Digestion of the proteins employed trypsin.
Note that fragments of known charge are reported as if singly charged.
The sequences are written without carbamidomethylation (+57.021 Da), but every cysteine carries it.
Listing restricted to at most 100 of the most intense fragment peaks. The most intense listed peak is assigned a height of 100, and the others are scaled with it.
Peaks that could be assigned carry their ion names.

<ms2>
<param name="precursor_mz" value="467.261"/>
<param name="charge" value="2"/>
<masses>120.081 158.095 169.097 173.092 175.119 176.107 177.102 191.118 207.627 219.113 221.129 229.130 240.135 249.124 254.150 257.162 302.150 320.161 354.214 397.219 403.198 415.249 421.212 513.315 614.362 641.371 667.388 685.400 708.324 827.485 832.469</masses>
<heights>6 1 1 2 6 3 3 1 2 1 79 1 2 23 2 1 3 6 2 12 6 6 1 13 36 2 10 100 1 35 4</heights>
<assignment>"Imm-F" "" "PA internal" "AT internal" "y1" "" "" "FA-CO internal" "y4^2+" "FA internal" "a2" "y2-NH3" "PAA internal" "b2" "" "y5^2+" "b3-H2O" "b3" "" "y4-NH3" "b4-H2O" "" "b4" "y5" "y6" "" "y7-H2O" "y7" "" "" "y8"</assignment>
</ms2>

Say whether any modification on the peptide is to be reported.
No.

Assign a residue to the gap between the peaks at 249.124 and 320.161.
They sit 71.037 apart, and that matches alanine (A) (residue mass 71.037).

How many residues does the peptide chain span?
It contains 9 residues.

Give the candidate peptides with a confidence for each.
TFATVPAAR
Reliability: high, 99%

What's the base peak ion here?
Ion y7 is the peak at m/z 685.400: the last 7 residues (ATVPAAR), charge 1+.

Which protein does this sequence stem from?
Dynein heavy chain, cytoplasmic (LOC118274050, A0A9R0EEP0, Spodoptera frugiperda), residues 4170 to 4178 (shared; other genes: 3).

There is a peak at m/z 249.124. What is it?
Ion: b2. m/z: 249.124. Corresponds to the first 2 residues (TF), charge 1+.